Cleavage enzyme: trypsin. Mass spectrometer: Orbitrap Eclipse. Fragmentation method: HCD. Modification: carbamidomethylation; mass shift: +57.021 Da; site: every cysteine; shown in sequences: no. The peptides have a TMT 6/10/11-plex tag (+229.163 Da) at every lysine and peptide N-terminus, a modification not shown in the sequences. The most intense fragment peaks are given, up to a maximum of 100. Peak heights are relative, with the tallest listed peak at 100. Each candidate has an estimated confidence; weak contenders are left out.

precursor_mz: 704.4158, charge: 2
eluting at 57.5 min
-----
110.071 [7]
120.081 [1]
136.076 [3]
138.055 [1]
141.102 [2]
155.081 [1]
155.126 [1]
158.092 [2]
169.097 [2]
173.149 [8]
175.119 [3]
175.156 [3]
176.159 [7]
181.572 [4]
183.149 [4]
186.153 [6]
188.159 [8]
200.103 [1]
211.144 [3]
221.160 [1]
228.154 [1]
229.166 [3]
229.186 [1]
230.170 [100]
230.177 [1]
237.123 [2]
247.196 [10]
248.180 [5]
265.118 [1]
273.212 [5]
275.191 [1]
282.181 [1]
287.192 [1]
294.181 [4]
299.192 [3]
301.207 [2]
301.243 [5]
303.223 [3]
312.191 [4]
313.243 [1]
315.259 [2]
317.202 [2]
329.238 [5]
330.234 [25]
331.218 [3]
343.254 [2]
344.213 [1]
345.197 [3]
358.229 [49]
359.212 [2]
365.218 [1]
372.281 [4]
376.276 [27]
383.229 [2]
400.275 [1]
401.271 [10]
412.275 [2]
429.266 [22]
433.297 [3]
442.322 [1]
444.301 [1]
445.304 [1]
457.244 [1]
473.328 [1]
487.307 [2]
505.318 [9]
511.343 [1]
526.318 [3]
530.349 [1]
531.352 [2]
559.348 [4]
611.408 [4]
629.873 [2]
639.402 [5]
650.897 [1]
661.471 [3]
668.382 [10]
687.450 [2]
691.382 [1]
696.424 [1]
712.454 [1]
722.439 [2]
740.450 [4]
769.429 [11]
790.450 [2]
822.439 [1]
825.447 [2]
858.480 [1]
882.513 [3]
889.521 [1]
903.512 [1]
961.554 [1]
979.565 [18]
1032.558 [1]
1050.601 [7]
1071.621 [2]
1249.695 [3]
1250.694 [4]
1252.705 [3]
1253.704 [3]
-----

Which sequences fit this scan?
QAPLTYEK (almost certain, 99%)

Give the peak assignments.
m/z 136.076: Imm-Y
m/z 141.102: internal-AP-CO
m/z 169.097: internal-AP
m/z 183.149: internal-PL-CO
m/z 211.144: internal-PL
m/z 230.170: cleaved tag
m/z 237.123: internal-TY-CO
m/z 265.118: internal-TY
m/z 282.181: internal-APL
m/z 294.181: internal-PLT-H2O
m/z 312.191: internal-PLT
m/z 330.234: a1
m/z 358.229: b1
m/z 376.276: y1
m/z 383.229: internal-APLT
m/z 401.271: a2
m/z 429.266: b2
m/z 487.307: y2-H2O
m/z 505.318: y2
m/z 526.318: b3
m/z 611.408: a4
m/z 639.402: b4
m/z 668.382: y3
m/z 712.454: a5
m/z 722.439: b5-H2O
m/z 740.450: b5
m/z 769.429: y4
m/z 882.513: y5
m/z 903.512: b6
m/z 961.554: y6-H2O
m/z 979.565: y6
m/z 1032.558: b7
m/z 1050.601: y7